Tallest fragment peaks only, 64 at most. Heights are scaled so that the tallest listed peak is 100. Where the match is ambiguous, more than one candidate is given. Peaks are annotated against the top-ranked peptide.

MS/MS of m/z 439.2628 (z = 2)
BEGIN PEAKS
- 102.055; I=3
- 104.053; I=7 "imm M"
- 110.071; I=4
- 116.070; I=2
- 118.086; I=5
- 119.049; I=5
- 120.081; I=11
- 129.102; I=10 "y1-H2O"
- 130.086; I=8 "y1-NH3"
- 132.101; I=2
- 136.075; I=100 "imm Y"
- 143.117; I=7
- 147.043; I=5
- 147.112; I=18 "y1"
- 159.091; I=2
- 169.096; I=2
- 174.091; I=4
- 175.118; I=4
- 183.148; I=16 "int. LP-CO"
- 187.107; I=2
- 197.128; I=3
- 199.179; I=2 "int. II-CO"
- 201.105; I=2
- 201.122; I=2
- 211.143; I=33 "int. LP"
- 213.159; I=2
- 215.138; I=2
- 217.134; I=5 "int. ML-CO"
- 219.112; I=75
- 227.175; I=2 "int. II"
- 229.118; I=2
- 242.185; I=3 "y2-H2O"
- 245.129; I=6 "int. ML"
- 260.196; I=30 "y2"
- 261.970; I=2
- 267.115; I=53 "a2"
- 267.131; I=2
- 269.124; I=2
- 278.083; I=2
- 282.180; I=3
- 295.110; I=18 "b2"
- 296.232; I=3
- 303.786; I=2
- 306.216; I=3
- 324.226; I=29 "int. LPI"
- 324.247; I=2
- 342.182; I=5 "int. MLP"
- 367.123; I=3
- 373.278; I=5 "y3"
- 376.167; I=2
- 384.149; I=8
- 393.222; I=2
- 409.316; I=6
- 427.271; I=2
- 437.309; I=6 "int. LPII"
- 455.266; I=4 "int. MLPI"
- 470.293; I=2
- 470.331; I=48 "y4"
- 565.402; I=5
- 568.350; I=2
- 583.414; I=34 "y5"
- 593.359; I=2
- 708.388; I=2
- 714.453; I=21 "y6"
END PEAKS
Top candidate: YMLPIIK
Match probability: 0.95
Molecular formula: C43H72N8O9S
Calculated monoisotopic mass: 876.5143 Da
Precursor error: -3.7 ppm
Backbone bonds with an ion: 6 of 6
Order not fixed by the main ion series: none

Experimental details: Sample: Actinia fragacea. Recorded for this sample: extract: SDT buffer protein extract, trypsin digest. The digesting enzyme was trypsin. Instrument: Q Exactive HF, HCD.